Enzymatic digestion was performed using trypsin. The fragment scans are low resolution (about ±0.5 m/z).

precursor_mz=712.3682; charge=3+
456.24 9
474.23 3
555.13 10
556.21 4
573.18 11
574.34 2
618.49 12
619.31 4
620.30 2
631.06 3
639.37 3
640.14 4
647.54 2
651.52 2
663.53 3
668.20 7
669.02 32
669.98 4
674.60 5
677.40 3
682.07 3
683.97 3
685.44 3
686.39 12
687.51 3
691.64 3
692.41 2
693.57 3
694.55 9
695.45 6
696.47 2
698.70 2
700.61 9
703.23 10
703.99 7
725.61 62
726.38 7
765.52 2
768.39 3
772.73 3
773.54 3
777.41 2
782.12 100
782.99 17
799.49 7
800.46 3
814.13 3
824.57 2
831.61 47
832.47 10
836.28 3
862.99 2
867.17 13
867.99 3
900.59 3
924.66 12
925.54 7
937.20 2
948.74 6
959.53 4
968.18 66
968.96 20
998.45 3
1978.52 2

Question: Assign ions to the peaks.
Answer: 456.24: b(5)-H2O; 474.23: b(5); 573.18: b(6); 574.34: b(6) iso1; 618.49: y(10)^2; 663.53: y(5); 669.02: y(11)^2; 686.39: b(7); 687.51: b(7) iso1; 693.57: b(13)^2; 725.61: y(12)^2; 782.12: y(13)^2; 799.49: b(8); 800.46: b(8) iso1; 831.61: y(14)^2; 867.17: y(15)^2; 900.59: b(9); 924.66: y(16)^2; 968.18: y(17)^2

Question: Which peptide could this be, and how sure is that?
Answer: SLSDAVIITPEQMSQGFRR - 99%

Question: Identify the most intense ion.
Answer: The peak at m/z 782.12 is the ion y(13)^2, which here means the last 13 residues (IITPEQMSQGFRR), charge 2+.

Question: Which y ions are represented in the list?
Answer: y5, y10, y11, y12, y13, y14, y15, y16 and y17.

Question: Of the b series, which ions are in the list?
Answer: b5, b6, b7, b8, b9 and b13.